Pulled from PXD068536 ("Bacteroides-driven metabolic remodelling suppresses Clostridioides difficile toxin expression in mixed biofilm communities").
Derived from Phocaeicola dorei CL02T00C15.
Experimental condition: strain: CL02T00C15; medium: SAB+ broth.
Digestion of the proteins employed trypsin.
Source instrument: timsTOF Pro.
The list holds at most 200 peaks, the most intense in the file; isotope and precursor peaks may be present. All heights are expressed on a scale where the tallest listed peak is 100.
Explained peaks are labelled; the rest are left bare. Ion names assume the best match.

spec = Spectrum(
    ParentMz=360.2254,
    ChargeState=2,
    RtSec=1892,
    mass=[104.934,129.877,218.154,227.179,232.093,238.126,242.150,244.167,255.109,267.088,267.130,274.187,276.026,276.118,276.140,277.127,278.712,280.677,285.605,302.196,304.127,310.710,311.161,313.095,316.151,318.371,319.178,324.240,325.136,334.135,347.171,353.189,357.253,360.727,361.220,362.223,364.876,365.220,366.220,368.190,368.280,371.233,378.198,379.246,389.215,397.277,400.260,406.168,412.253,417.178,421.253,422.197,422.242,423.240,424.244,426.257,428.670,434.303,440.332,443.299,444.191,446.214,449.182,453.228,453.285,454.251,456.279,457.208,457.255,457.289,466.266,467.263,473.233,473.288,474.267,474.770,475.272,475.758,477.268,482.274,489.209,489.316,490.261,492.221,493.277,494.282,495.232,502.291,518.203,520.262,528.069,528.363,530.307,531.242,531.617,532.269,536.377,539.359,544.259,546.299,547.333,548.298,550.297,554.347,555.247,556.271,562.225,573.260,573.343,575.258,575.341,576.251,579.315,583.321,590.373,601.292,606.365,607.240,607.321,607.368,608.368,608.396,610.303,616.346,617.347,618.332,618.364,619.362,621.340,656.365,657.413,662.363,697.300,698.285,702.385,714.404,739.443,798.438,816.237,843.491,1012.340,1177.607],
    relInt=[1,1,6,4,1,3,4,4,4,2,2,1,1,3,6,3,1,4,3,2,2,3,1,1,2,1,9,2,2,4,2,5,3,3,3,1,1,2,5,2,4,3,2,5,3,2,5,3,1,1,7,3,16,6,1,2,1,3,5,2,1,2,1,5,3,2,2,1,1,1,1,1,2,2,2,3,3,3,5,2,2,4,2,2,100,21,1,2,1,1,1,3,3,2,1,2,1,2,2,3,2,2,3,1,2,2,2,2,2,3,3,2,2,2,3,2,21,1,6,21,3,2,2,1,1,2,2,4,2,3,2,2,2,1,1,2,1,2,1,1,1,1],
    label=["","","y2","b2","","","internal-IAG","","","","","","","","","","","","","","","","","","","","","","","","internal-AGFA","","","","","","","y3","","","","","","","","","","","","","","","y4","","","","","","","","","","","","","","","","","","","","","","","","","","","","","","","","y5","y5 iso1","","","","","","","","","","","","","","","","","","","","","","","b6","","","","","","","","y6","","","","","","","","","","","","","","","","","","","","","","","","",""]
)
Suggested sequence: IIAGFAK, probability 0.99
Calculated mass: 718.4378 Da; Error: -2.1 ppm; Cleavages seen: 6 of 6; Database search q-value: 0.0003; Neutral mass: 718.436 Da; Stretches of unproven order: none